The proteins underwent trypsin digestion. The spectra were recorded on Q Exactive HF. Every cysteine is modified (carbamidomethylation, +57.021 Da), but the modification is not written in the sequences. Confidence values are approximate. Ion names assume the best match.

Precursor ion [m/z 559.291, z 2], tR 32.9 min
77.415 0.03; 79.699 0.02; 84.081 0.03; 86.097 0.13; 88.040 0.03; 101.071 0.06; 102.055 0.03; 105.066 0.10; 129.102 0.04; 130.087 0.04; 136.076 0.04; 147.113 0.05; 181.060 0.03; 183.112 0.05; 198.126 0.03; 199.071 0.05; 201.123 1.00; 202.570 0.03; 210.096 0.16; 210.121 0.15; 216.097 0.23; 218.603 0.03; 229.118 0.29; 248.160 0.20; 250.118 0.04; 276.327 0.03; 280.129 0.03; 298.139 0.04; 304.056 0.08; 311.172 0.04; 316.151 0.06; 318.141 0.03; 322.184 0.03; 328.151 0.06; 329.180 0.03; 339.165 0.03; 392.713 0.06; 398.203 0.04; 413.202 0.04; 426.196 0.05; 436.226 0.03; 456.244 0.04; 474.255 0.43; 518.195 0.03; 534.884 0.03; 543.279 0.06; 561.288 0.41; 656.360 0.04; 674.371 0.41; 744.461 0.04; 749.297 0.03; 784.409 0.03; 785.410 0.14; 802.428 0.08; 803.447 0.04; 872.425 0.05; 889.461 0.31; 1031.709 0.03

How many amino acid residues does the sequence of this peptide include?
The peptide has 10 residues.

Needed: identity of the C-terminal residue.
The residue is lysine (K).

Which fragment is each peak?
147.113 -> y1, 248.160 -> y2, 474.255 -> y4, 561.288 -> y5, 674.371 -> y6, 802.428 -> y7, 889.461 -> y8, 229.118 -> b2, 316.151 -> b3, 129.102 -> y1-H2O, 130.087 -> y1-NH3, 456.244 -> y4-H2O, 543.279 -> y5-H2O, 656.360 -> y6-H2O, 785.410 -> y7-NH3, 392.713 -> y7-H2O^2+, 436.226 -> y8-H2O^2+, 298.139 -> b3-H2O, 426.196 -> b4-H2O, 88.040 -> a1, 201.123 -> a2, 216.097 -> int SQ, 311.172 -> int LSQ-H2O, 328.151 -> int PET, 329.180 -> int LSQ, 84.081 -> imm. K-NH3, 86.097 -> imm. L/I, 101.071 -> imm. Q, 102.055 -> imm. E

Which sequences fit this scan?
DLSQLSPETK (99%)